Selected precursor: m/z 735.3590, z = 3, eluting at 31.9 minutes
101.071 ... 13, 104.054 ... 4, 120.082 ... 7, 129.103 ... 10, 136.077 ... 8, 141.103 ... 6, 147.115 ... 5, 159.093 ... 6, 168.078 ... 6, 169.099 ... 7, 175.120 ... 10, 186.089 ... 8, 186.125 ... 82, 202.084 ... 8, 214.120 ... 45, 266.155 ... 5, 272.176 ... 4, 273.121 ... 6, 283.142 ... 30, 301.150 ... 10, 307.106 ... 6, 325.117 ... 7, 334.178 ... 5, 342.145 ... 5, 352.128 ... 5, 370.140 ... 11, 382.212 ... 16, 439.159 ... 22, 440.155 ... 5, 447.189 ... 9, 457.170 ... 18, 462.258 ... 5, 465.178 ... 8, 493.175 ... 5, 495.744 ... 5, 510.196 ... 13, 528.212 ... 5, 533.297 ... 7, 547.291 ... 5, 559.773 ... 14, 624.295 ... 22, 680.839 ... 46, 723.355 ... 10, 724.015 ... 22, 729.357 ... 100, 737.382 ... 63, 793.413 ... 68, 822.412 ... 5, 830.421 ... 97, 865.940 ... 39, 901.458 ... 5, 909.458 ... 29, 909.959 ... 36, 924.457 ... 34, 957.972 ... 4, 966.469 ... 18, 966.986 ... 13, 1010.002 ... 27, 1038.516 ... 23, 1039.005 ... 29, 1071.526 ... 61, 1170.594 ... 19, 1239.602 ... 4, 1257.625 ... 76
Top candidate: QGSNSAWLLEQAMQEARER
Certainty: firm
Mods: none; Elemental formula: C91H146N30O32S; Calculated mass: 2203.0440 Da; Precursor error: +5.1 ppm; Explained intensity: 48%; Taxon: Acididesulfobacillus acetoxydans
Fragment assignments: a1 (101.071), imm. M (104.054), imm. W (159.093), b2-H2O (168.078), y1 (175.120), b2 (186.089), int(SN) (202.084), y4²⁺ (266.155), b3 (273.121), b4-NH3 (370.140), b5-NH3 (457.170), y8²⁺ (495.744), b6-NH3 (528.212), y9²⁺ (559.773), y10²⁺ (624.295), y11²⁺ (680.839), p-H2O³⁺ (729.357), y12²⁺ (737.382), y13²⁺ (830.421), y14²⁺ (865.940), y15²⁺ (909.458), y15²⁺ isotope (909.959), y16-NH3²⁺ (957.972), y16²⁺ (966.469), y17²⁺ (1010.002), y18²⁺ (1038.516)
Apparently also in the isolation window: NVSVFMPYADSLK, 2+, precursor 735.87. Ions: y1 (147.115), b2 (214.120), b3 (301.150), y4 (462.258), y5 (533.297), b5 (547.291), y7 (793.413), y8 (924.457), y9 (1071.526), y10 (1170.594), y11 (1257.625)

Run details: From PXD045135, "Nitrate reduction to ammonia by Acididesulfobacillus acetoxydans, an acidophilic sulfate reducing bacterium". The sample was sourced from Acididesulfobacillus acetoxydans. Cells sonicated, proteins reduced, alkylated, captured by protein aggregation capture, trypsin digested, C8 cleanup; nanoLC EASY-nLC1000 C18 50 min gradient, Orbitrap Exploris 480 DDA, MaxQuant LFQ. Recorded for this sample: strain: DSM 29876; material: cells; medium: anoxic basal medium with glycerol and yeast extract; time: mid-exponential phase; treatment: nitrate as electron acceptor (20 mM nitrate). enzyme=trypsin. Run on Orbitrap Exploris 480, fragmented with HCD.